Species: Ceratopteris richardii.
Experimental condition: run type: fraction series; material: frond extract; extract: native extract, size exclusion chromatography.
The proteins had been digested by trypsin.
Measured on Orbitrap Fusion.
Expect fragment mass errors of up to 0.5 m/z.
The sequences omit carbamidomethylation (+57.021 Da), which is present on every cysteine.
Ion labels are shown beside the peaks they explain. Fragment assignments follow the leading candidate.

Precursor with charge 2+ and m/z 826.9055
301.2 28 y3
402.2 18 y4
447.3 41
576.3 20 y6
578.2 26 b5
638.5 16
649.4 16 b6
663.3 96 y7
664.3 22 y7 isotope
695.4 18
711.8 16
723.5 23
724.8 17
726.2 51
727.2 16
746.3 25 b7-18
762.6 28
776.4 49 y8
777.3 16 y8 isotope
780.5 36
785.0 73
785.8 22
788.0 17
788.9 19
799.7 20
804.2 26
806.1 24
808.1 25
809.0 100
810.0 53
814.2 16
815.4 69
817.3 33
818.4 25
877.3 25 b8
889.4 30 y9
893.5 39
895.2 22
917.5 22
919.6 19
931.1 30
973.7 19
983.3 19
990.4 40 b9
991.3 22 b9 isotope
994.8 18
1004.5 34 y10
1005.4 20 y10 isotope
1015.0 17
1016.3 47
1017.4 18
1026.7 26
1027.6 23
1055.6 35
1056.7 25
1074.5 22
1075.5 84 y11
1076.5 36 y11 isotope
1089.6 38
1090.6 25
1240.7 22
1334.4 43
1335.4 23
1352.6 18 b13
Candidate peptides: {"YAEDVADLISSSTPGK": "confident, 99%"}
Chemical formula: C71H113N17O28; Monoisotopic mass: 1651.7941 Da; Precursor error: +1.4 ppm; Bonds covered: 8 of 15; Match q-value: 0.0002; Precursor neutral mass: 1651.796 Da